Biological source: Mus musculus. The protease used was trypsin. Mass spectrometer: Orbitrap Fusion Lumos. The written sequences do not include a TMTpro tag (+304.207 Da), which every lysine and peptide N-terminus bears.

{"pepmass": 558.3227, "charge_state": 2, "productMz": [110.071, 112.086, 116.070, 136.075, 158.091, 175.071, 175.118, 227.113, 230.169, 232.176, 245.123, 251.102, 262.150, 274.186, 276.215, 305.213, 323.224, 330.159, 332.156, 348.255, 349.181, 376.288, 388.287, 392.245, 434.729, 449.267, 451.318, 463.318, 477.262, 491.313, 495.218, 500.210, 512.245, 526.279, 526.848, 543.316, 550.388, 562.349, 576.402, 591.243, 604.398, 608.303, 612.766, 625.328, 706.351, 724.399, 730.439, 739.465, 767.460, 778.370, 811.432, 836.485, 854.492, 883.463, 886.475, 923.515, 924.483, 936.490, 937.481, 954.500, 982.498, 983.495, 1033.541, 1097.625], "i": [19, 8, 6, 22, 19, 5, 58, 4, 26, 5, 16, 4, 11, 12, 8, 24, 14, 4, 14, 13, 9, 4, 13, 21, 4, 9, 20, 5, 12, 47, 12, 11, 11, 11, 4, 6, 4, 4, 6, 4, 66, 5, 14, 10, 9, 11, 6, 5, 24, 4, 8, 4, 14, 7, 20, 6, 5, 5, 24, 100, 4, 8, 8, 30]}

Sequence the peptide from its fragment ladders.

The neutral mass calculated from the precursor m/z 558.3227 and charge 2+ is 1114.631 Da.

We read the y series from the C-terminus, starting from water plus a proton (19.018):
y1 175.118: +156.100 = R
y2 262.150: +87.032 = S
y3 349.181: +87.031 = S
y4 512.245: +163.064 = Y
y5 625.328: +113.083 = L/I
y6 724.399: +99.071 = V
Delta mass, final y ion to intact peptide (MH+): 391.24 = S with the terminal +304.21

b series from the N-terminal end, starting value H+ (1.007):
b1 392.245: +391.238 = S with the terminal +304.21
b2 491.313: +99.068 = V
b3 604.398: +113.085 = L/I
b4 767.460: +163.062 = Y
b5 854.492: +87.032 = S
What remains between the final b ion and the whole peptide (MH+, less water)? 243.14 = a gap that could be R + S

Peptide match SVIYSSR; calc. mass 1114.631 Da. The ladders do not distinguish L from I.

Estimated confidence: confident, 99%
Peak annotations:
  604.398 b(3)
  175.118 y(1)
  491.313 b(2)
  767.460 b(4)
  305.213 cleaved tag
  136.075 immonium Y
  392.245 b(1)
  158.091 y(1)-NH3
  245.123 y(2)-NH3
  332.156 y(3)-NH3
  854.492 b(5)
  495.218 y(4)-NH3
  262.150 y(2)
  724.399 y(6)
  512.245 y(4)
  625.328 y(5)
  349.181 y(3)
  112.086 immonium R-NH3
  576.402 a(3)
  923.515 b(6)-H2O
  463.318 a(2)
  175.071 internal SS
  739.465 a(4)
  608.303 y(5)-NH3
  836.485 b(5)-H2O
  251.102 internal YS